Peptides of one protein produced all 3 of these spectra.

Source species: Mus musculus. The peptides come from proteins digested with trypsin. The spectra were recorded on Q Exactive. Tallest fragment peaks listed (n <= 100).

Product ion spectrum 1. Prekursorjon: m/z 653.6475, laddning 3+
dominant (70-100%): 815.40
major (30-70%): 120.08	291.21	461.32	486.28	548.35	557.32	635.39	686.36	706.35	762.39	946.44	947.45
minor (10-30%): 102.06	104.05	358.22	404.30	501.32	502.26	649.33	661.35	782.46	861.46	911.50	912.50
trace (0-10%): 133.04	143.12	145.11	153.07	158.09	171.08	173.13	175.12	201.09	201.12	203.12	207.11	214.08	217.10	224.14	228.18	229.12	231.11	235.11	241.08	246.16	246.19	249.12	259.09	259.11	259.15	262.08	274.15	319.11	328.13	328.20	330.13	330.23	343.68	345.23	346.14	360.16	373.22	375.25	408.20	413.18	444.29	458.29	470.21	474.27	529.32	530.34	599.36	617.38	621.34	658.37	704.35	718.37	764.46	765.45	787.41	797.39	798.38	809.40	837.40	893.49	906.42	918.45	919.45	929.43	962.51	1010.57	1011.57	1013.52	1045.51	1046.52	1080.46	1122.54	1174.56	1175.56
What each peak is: 102.06 -> Imm-E | 104.05 -> Imm-M | 120.08 -> Imm-F | 133.04 -> Imm-C(cam) | 145.11 -> tag ion | 158.09 -> y1-NH3 | 175.12 -> y1 | 246.16 -> a1 | 274.15 -> b1 | 319.11 -> internal TC[Carbamidomethyl]G | 328.20 -> y3-NH3 | 345.23 -> y3 | 373.22 -> b2 | 444.29 -> y4 | 474.27 -> a3 | 501.32 -> y5 | 502.26 -> b3 | 621.34 -> a4 | 649.33 -> b4 | 661.35 -> y6 | 706.35 -> b5 | 762.39 -> y7 | 809.40 -> a6 | 837.40 -> b6 | 861.46 -> y8 | 962.51 -> y9 | 1080.46 -> b8-H2O | 1122.54 -> y10
Candidates, best first:
#1 [iTRAQ4plex]-EVEFGMC[Carbamidomethyl]TVTC[Carbamidomethyl]GVGIR, almost certain

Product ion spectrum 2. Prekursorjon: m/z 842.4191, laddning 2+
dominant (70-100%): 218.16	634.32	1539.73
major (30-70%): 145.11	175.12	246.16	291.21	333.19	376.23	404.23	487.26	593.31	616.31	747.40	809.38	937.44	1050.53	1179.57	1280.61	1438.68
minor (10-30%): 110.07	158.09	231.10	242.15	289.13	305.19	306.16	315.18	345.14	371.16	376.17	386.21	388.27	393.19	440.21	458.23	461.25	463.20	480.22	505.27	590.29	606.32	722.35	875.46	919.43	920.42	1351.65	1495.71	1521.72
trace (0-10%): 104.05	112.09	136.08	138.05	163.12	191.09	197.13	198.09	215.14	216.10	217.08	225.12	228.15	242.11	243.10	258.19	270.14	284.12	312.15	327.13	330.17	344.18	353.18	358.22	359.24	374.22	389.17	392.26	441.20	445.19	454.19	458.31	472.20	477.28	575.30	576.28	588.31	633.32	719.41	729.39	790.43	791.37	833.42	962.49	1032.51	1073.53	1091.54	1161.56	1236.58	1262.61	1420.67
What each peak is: 104.05 -> Imm-M | 112.09 -> Imm-R-NH3 | 145.11 -> tag ion | 158.09 -> y1-NH3 | 175.12 -> y1 | 198.09 -> internal QS-H2O | 216.10 -> internal QS | 217.08 -> internal SE | 218.16 -> a1 | 231.10 -> internal TE | 242.15 -> internal IQ | 246.16 -> b1 | 289.13 -> y2-NH3 | 305.19 -> a2 | 306.16 -> y2 | 312.15 -> internal SEL-H2O | 315.18 -> b2-H2O | 327.13 -> internal QSE-H2O | 330.17 -> internal SEL | 333.19 -> b2 | 344.18 -> internal TEI | 345.14 -> internal QSE | 376.17 -> y3-NH3 | 376.23 -> a3 | 386.21 -> b3-H2O | 389.17 -> internal SATE | 393.19 -> y3 | 404.23 -> b3 | 458.23 -> internal EIQS | 463.20 -> y4-NH3 | 477.28 -> a4 | 480.22 -> y4 | 487.26 -> b4-H2O | 505.27 -> b4 | 575.30 -> y5-H2O | 576.28 -> y5-NH3 | 590.29 -> y10 2+ | 593.31 -> y5 | 606.32 -> a5 | 616.31 -> b5-H2O | 634.32 -> b5 | 719.41 -> a6 | 722.35 -> y6 | 729.39 -> b6-H2O | 747.40 -> b6 | 791.37 -> y7-H2O | 809.38 -> y7 | 833.42 -> precursor-H2O 2+ | 875.46 -> b7 | 919.43 -> y8-H2O | 920.42 -> y8-NH3 | 937.44 -> y8 | 962.49 -> b8 | 1032.51 -> y9-H2O | 1050.53 -> y9 | 1073.53 -> b9-H2O | 1091.54 -> b9 | 1161.56 -> y10-H2O | 1179.57 -> y10 | 1262.61 -> y11-H2O | 1280.61 -> y11 | 1351.65 -> y12 | 1420.67 -> y13-H2O | 1438.68 -> y13
Candidates, best first:
#1 [iTRAQ4plex]-TSATEIQSELSSMR, almost certain

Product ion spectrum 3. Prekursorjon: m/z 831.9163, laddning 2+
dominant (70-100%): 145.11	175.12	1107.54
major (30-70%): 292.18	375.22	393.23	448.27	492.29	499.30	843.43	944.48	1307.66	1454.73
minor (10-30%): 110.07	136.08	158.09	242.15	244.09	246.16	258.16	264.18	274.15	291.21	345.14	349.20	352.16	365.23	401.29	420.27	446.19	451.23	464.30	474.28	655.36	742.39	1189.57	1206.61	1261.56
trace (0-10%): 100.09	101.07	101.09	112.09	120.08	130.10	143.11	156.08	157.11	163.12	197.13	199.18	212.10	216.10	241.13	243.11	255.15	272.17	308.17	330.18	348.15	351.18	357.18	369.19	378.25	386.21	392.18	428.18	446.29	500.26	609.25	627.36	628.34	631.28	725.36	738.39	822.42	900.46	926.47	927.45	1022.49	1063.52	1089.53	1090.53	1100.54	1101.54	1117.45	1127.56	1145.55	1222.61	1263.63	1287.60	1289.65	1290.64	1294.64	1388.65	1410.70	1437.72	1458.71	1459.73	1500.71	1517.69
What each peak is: 101.07 -> Imm-Q | 112.09 -> Imm-R-NH3 | 120.08 -> Imm-F | 136.08 -> Imm-Y | 145.11 -> tag ion | 157.11 -> y1-H2O | 158.09 -> y1-NH3 | 175.12 -> y1 | 258.16 -> y2-CH4SO | 264.18 -> a1 | 292.18 -> b1 | 345.14 -> internal TNE | 357.18 -> internal NEL | 365.23 -> a2 | 375.22 -> b2-H2O | 386.21 -> y3-CH4SO | 393.23 -> b2 | 446.19 -> internal TTNE | 464.30 -> a3 | 474.28 -> b3-H2O | 492.29 -> b3 | 499.30 -> y4-CH4SO | 627.36 -> a4 | 628.34 -> y5-CH4SO | 655.36 -> b4 | 738.39 -> b5-H2O | 742.39 -> y6-CH4SO | 843.43 -> y7-CH4SO | 944.48 -> y8-CH4SO | 1100.54 -> b8 | 1101.54 -> b8 M+1 | 1107.54 -> y9-CH4SO | 1206.61 -> y10-CH4SO | 1307.66 -> y11-CH4SO
Candidates, best first:
#1 [iTRAQ4plex]-FTVYTTNELQM[Oxidation]R, almost certain

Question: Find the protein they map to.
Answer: Sperm acrosome membrane-associated protein 1 (Spaca1, Q9DA48).

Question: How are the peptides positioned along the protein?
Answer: EVEFGMCTVTCGVGIR (88-103), FTVYTTNELQMR (207-218), TSATEIQSELSSMR (265-278).

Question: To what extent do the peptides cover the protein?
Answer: Coverage 14% (42/305 residues).